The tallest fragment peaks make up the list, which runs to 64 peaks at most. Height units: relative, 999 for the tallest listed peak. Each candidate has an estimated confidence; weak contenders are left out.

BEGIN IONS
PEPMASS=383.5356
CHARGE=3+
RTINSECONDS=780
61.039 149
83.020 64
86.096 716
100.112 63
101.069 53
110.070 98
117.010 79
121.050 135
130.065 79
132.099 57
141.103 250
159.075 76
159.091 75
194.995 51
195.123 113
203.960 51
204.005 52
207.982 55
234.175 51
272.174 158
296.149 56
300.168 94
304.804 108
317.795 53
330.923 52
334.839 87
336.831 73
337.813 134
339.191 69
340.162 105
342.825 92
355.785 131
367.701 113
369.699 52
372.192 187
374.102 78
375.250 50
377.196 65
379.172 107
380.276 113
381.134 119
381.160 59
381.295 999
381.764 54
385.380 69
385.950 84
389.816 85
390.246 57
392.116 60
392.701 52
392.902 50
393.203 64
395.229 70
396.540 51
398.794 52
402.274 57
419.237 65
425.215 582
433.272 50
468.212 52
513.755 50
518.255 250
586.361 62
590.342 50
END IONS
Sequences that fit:
  LWDGSGMVKR	0.95
Calculated monoisotopic mass: 1147.5808 Da
Mass error: +3.6 ppm
Source protein: L-amino-acid oxidase (IL4I1, A0A5F5PJ15)
Residues: 456-465
Taxon: Equus caballus
Observed mass: 1147.585 Da
Stretches of unproven order: G6-R10
Ions assigned: y5 at 590.342, y6++ at 339.191, y7++ at 367.701, y8++ at 425.215, y9++ at 518.255, b2 at 300.168, a2 at 272.174, imm(L/I) at 86.096, imm(W) at 159.091

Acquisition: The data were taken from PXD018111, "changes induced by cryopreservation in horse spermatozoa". Species: Equus caballus. Conditions of this sample: material: spermatozoa; method: UHPLC-Q-TOF MS/MS, positive mode. The enzyme used for digestion was trypsin. The fragments were produced by CID.